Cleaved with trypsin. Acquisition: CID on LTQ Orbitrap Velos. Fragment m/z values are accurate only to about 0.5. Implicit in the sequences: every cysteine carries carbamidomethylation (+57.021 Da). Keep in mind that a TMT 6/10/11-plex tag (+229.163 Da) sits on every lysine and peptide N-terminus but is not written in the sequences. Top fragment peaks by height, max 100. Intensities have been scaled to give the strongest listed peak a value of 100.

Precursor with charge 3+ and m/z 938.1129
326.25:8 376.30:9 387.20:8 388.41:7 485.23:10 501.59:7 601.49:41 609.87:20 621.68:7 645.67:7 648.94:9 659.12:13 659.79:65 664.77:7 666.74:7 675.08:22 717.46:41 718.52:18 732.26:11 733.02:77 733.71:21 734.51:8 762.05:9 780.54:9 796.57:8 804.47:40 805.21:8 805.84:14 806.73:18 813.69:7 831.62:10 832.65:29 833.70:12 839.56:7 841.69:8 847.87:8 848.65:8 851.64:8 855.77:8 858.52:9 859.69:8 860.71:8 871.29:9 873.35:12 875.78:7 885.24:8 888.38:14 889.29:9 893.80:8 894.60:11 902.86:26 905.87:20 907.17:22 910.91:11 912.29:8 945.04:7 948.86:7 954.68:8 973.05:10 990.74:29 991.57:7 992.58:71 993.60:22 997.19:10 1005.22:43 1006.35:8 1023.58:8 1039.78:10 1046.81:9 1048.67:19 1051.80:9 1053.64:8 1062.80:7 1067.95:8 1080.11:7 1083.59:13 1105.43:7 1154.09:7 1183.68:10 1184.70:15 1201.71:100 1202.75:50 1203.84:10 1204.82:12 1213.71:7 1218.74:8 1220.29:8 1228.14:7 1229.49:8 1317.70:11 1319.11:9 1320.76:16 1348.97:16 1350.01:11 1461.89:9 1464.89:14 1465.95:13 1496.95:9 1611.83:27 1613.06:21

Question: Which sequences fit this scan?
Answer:
- TDTGEVCPEVFFPNWSPTMNVR [near certain]

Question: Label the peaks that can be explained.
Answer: 601.49 is y10++; 675.08 is y11++; 717.46 is y6; 718.52 is y6 M+1; 733.02 is b11++; 804.47 is y7; 806.73 is b12++; 832.65 is b6; 833.70 is b6 M+1; 910.91 is y15++; 912.29 is b14++; 990.74 is y8; 991.57 is y8 M+1; 992.58 is b7; 993.60 is b7 M+1; 1005.22 is b15++; 1039.78 is b16-H2O++; 1048.67 is b16++; 1105.43 is y18++; 1183.68 is y10-H2O; 1201.71 is y10; 1202.75 is y10 M+1; 1218.74 is b9; 1317.70 is b10; 1464.89 is b11; 1465.95 is b11 M+1; 1611.83 is b12

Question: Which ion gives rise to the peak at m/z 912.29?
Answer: It is b14++ at m/z 912.29: the first 14 residues (TDTGEVCPEVFFPN), charge 2+.